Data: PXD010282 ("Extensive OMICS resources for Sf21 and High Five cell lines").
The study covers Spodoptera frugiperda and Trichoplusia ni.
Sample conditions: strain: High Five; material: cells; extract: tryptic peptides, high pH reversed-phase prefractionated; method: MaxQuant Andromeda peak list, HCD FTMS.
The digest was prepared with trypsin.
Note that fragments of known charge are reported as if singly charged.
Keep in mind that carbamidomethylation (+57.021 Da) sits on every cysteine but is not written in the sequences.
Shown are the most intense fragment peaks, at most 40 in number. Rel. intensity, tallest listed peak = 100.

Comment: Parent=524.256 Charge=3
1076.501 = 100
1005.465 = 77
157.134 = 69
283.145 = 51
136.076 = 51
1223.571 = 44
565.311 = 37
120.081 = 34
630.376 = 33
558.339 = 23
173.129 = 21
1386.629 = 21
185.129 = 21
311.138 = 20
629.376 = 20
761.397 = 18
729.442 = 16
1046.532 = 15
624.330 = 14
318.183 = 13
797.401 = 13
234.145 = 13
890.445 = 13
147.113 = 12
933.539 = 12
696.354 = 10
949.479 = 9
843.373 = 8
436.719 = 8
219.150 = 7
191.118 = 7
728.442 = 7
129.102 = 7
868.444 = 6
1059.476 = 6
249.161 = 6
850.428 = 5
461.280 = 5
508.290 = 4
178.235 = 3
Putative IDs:
1. ALYFAN(+0.98)EHYNISK (confident, 98%)
Modifications: deamidation on N6; Chemical formula: C73H103N17O22; Cleavages seen: 9 of 12; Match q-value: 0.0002; Neutral mass: 1569.746 Da; Order not fixed by the main ion series: A1-L2, Y9-I11
Fragment matches: 120.081 imm(F), 129.102 y1-H2O, 136.076 imm(Y), 147.113 y1, 157.134 a2, 185.129 b2, 234.145 y2, 283.145 int(YF-CO), 311.138 int(YF), 436.719 y7-H2O 2+, 624.330 y5, 761.397 y6, 890.445 y7, 1005.465 y8, 1059.476 y9-NH3, 1076.501 y9, 1223.571 y10, 1386.629 y11